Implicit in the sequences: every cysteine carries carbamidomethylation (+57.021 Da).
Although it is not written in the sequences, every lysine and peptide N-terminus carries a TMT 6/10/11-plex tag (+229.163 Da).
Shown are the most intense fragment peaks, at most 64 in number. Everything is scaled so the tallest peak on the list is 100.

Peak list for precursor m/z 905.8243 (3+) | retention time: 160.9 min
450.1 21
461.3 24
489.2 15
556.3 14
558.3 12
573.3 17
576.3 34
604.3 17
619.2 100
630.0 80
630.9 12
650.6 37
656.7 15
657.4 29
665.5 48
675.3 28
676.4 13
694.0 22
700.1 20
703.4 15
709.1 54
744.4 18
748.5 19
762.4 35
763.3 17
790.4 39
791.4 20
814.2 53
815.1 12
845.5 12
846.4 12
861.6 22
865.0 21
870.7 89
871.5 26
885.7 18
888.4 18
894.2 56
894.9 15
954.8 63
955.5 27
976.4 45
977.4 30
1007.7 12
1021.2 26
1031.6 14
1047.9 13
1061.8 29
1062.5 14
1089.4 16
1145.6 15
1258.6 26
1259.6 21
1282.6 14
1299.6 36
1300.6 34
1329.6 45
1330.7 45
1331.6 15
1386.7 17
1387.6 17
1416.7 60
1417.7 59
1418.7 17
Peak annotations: y4 = 461.3, y5 +D = 576.3, y6 +V = 675.3, y7 +S = 762.4, y9 +S(fo)V = 976.4, y10 +L = 1089.4, y12 +PL = 1299.6, y12^2+ = 650.6, y13 +S = 1386.7, y13^2+ = 694.0, b3 +LNV = 556.3, b4 +T = 657.4, b5 +S = 744.4, b6 +T = 845.5, b7 +W = 1031.6, b8 +N = 1145.6, b9 +L = 1258.6, b10 +A = 1329.6, b11 +S = 1416.7, b11^2+ = 709.1, b13^2+ +PL = 814.2, b14^2+ +L = 870.7, y5-H2O = 558.3, y12-NH3 = 1282.6, b12-H2O^2+ = 748.5, b18-H2O^2+ = 1061.8, b14-H2O^2+ or y8 = 861.6, y6 isotope = 676.4, y7 isotope = 763.3, y9 isotope = 977.4, b9 isotope = 1259.6, y12 isotope = 1300.6, b10 isotope = 1330.7, y13 isotope = 1387.6, b11 isotope = 1417.7
Proposed sequence: LNVTSTWNLASPLLS(fo)VSVDGTQR
Confidence: 75%
Other candidates: LNVTSTWNLASPLLSVS(fo)VDGTQR (prob. 10%)
Positional isomers that this scan does not fully resolve.
Source protein: Propionyl-CoA carboxylase alpha chain, mitochondrial (PCCA, P05165)

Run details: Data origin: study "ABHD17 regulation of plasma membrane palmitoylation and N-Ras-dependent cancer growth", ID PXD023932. Taxon: Homo sapiens. Conditions of this sample: strain: OCI-AML3; material: cells. The proteins had been digested by trypsin. Fragmentation = CID. Fragment masses are of low resolution, good to about 0.5 m/z.